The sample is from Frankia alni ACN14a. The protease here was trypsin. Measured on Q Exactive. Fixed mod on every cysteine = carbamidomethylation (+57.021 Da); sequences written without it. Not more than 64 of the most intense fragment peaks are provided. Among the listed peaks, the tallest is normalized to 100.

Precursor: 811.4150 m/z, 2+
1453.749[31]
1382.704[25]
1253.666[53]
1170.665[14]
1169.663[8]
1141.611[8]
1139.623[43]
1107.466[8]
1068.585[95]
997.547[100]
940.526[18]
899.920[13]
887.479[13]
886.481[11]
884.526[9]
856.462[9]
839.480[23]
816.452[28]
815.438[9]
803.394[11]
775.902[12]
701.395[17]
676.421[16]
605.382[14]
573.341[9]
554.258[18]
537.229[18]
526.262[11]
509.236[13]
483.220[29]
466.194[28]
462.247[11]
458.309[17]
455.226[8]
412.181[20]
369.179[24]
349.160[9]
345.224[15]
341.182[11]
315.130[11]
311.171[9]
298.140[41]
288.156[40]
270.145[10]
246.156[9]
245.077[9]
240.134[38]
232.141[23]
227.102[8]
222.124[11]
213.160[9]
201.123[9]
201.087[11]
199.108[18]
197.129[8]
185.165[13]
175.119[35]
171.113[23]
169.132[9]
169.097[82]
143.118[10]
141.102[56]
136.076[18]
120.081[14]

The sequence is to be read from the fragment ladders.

From precursor m/z 811.4150 and charge 2+, the neutral mass comes to 1620.815 Da.

y ladder from the C-terminus, baseline water + proton = 19.018:
y1 175.119: +156.101 = R
y2 232.141: +57.022 = G
y3 345.224: +113.083 = L/I
y4 458.309: +113.085 = L/I
y5 605.382: +147.073 = F
y6 676.421: +71.039 = A
y7 839.480: +163.059 = Y
y8 940.526: +101.046 = T
y9 997.547: +57.021 = G
y10 1068.585: +71.038 = A
y11 1139.623: +71.038 = A
y12 1253.666: +114.043 = N
y13 1382.704: +129.038 = E
y14 1453.749: +71.045 = A
From the last y ion up to MH+: 168.07 = a gap, perhaps A + P

Reading from the N-terminal end, the b series starts at a proton (1.007):
b2 169.097: +168.090 = a gap, perhaps A + P
b3 240.134: +71.037 = A
b4 369.179: +129.045 = E
b5 483.220: +114.041 = N
b6 554.258: +71.038 = A

Sequence with mass gaps: [168.090]AENAAGTYAFLLGR. Each L may be isoleucine.

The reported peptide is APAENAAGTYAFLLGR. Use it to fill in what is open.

AP weighs 168.090, for the gap of 168.090.
Calculated mass 1620.826 Da; observed 1620.815 Da.

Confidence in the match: 90%
Annotation: y1 at 175.119, y2 at 232.141, y3 at 345.224, y4 at 458.309, y5 at 605.382, y6 at 676.421, y7 at 839.480, y8 at 940.526, y9 at 997.547, y10 at 1068.585, y11 at 1139.623, y12 at 1253.666, y13 at 1382.704, y14 at 1453.749, y15^2 at 775.902, b2 at 169.097, b3 at 240.134, b4 at 369.179, b5 at 483.220, b6 at 554.258, b3-H2O at 222.124, b5-NH3 at 466.194, b6-NH3 at 537.229, a2 at 141.102, a4 at 341.182, a5 at 455.226, a6 at 526.262, int LG-CO at 143.118, int LG at 171.113, int AE at 201.087, int PAE at 298.140, int AEN at 315.130, int PAEN at 412.181, Imm-F at 120.081, Imm-Y at 136.076